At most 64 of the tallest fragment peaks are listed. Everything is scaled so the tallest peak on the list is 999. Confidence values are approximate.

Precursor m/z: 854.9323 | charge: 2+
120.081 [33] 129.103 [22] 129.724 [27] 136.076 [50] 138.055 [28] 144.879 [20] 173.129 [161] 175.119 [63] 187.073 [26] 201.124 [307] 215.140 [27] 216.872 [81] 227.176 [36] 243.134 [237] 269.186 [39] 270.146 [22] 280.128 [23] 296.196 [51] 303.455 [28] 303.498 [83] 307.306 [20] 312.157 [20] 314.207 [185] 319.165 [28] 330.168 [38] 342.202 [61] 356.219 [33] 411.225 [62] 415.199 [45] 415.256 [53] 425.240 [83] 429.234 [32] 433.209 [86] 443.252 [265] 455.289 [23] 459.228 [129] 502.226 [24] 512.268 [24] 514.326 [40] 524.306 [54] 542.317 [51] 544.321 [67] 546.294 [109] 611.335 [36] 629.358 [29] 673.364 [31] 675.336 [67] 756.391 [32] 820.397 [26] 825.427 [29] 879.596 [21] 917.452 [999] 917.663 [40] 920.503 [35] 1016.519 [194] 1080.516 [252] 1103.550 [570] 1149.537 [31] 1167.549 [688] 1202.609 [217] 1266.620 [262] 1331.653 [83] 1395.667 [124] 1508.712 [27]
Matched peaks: 136.076 Y immonium; 173.129 a(2); 175.119 y(1); 201.124 b(2); 215.140 int(LE-CO); 227.176 int(LL); 243.134 int(LE); 296.196 b(3)-H2O; 314.207 b(3); 342.202 int(LEV); 356.219 int(LLE); 415.256 a(4); 425.240 b(4)-H2O; 429.234 int(LEVS); 443.252 b(4); 455.289 int(LLEV); 459.228 y(8) 2+; 514.326 a(5); 524.306 b(5)-H2O; 542.317 b(5); 544.321 y(5); 611.335 b(6)-H2O; 629.358 b(6); 673.364 y(6); 820.397 y(7); 917.452 y(8); 1016.519 y(9)-CH4SO; 1080.516 y(9); 1103.550 y(10)-CH4SO; 1149.537 y(10)-H2O; 1167.549 y(10); 1266.620 y(11); 1331.653 y(12)-CH4SO; 1395.667 y(12)
Candidate sequences:
- SLLEVSYPM[+15.9949]ENGVVR (99%)
Calculated mass: 1707.8502 Da
Intensity explained: 80%
Cleavages seen: 10 of 14
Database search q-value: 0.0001
Precursor neutral mass: 1707.850 Da
Residues the ladder does not order: S1-L2, N11-V14

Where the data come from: Sample source (organism): Drosophila melanogaster. The sample: material: cultured cells; medium: Schneider's Drosophila medium; time: 48 h. Proteolysis: trypsin. Instrument and fragmentation method: Q Exactive HF, HCD.